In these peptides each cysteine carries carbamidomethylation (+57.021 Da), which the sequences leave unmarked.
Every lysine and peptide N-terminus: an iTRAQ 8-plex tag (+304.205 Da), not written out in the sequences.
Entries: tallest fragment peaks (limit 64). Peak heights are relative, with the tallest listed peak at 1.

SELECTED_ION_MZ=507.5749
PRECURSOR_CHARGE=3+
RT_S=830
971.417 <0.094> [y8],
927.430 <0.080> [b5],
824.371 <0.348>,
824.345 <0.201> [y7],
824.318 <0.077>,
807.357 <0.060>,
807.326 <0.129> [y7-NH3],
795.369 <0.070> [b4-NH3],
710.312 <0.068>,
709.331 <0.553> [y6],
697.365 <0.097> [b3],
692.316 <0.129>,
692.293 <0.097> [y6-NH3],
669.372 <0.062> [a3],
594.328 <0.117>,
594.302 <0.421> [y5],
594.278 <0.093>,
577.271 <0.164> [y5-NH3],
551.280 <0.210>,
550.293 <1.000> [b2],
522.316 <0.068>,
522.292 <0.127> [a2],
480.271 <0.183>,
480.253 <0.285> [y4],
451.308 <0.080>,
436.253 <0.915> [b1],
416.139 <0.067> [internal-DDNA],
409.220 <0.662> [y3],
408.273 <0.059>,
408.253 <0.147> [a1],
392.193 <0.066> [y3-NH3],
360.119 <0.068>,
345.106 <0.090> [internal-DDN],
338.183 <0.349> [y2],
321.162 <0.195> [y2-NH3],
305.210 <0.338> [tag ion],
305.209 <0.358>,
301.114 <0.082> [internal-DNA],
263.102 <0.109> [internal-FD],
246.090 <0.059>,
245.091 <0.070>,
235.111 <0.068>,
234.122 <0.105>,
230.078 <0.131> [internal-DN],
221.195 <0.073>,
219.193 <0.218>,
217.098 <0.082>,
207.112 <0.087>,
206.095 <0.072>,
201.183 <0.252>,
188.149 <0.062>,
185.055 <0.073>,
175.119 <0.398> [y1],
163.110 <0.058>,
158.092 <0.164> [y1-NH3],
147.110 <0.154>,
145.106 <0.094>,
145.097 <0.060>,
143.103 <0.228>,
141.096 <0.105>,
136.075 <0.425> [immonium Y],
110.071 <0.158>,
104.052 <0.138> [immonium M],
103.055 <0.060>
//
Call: MNFDDNAAYR
ID confidence: confident
PTMs: only the fixed ones
Calculated mass: 1519.7032 Da
Mass error: -0.2 ppm
Intensity explained: 65%
Backbone bonds with an ion: 9 of 9
Neutral mass: 1519.703 Da
Residues whose order the peaks leave open: none

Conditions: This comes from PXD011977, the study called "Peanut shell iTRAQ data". The specimen is from Arachis hypogaea. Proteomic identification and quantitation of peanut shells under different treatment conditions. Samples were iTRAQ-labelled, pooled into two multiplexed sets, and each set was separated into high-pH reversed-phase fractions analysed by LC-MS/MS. Experimental condition: run type: fraction series; material: shell; extract: high-pH reversed-phase peptide fraction; itraq channels: mixed treatment conditions. Digest: trypsin. What were the spectra measured on? TripleTOF 5600.